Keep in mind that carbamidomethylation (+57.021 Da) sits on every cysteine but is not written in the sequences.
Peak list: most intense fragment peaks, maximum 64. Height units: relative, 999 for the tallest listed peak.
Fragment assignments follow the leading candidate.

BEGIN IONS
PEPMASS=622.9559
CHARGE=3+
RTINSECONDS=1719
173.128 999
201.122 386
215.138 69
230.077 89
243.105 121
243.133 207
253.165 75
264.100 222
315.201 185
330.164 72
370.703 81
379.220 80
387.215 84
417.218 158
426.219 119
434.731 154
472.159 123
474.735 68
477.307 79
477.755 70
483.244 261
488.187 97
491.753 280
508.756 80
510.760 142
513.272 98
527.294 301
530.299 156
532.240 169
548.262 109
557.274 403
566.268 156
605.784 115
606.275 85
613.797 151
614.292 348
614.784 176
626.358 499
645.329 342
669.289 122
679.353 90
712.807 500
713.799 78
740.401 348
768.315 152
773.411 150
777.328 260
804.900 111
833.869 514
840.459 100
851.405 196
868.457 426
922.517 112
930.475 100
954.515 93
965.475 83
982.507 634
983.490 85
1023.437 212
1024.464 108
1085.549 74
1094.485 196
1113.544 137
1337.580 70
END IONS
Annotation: 477.307 -> y4; 679.353 -> y6; 851.405 -> y8; 1094.485 -> y11; 1337.580 -> y14; 669.289 -> y14^2; 712.807 -> y15^2; 777.328 -> y16^2; 833.869 -> y17^2; 201.122 -> b2; 768.315 -> y16-18^2; 173.128 -> a2; 230.077 -> internal GDG; 330.164 -> internal LES
Top hit: TVLESGGEAGDGDSDTTKK, 90%
Modified residues: none; Calculated monoisotopic mass: 1865.8490 Da; Mass error: -1.7 ppm; Bonds covered: 8 of 18; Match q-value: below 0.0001; Residues whose order the peaks leave open: T1-V2, G6-E8, A9-D11, G12-D13, S14-D15, T16-K19
Likely co-fragmented peptide: LRQEVNQNMN (2+, m/z 623.30): 264.100 -> y2; 527.294 -> b4; 626.358 -> b5; 740.401 -> b6; 868.457 -> b7; 982.507 -> b8; 1113.544 -> b9

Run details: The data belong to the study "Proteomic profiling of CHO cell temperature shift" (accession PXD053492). Source species: Cricetulus griseus. Conditions of this sample: strain: CHO-K1 (monoclonal antibody producing); material: cells; medium: SFM-II; treatment: temperature shift to 31 °C. Digestion of the proteins employed trypsin. Tandem mass spectra were obtained on Orbitrap Eclipse by means of HCD fragmentation.